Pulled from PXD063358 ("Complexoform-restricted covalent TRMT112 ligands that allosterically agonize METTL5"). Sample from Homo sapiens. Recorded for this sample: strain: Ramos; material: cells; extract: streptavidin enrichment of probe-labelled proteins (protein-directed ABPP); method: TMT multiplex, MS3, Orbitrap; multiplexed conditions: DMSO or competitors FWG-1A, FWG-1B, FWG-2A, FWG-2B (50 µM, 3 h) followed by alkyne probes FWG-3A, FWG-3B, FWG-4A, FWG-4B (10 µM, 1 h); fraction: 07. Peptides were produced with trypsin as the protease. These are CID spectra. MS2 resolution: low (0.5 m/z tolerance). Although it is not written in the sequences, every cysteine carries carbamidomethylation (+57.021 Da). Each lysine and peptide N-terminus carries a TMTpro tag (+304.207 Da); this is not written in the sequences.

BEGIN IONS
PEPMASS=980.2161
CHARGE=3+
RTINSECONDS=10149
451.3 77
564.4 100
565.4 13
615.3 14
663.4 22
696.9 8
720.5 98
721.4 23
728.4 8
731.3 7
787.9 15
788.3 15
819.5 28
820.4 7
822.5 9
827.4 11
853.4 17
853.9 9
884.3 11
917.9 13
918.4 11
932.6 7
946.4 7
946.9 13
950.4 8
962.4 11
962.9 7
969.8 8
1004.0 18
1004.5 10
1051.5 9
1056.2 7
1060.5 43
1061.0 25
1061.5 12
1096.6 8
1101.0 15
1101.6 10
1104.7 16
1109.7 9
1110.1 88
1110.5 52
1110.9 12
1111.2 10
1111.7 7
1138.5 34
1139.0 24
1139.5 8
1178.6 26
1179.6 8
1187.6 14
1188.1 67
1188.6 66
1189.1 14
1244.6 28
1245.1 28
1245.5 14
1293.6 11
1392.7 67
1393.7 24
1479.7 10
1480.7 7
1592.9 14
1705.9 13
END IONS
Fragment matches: y2 564.4, y4 720.5, b18(2+) 1110.1, y1 451.3, b10 1392.7, b20(2+) 1188.1, b17(2+) 1060.5, b19(2+) 1138.5, b21(2+) 1244.6, y5 819.5, b8 1178.6, b10+i 1393.7, y4+i 721.4, y3 663.4, b16(2+) 1004.0, b13(2+) 853.4, y8 1104.7, b12-H2O(2+) 787.9, y20(2+) 1187.6, b12 1592.9, b14(2+) 917.9, b13 1705.9, y2+i 565.4, b15(2+) 946.9, b9 1293.6, b11 1479.7, b17-H2O(2+) 1051.5, b5 822.5, b6 950.4, b10(2+) 696.9, b8+i 1179.6, y5+i 820.4, b11-H2O(2+) 731.3, b11+i 1480.7
Best match: NFNAAQDLDVSLLEGDLVGVIK - almost certain
Calculated mass: 2937.6308 Da
Error: -1.5 ppm
Bond coverage: 17 of 21
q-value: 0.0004
From protein: Dynamin-binding protein (DNMBP, Q6XZF7)
Protein positions: 1295-1316
Organism: Homo sapiens
Measured neutral mass: 2937.626 Da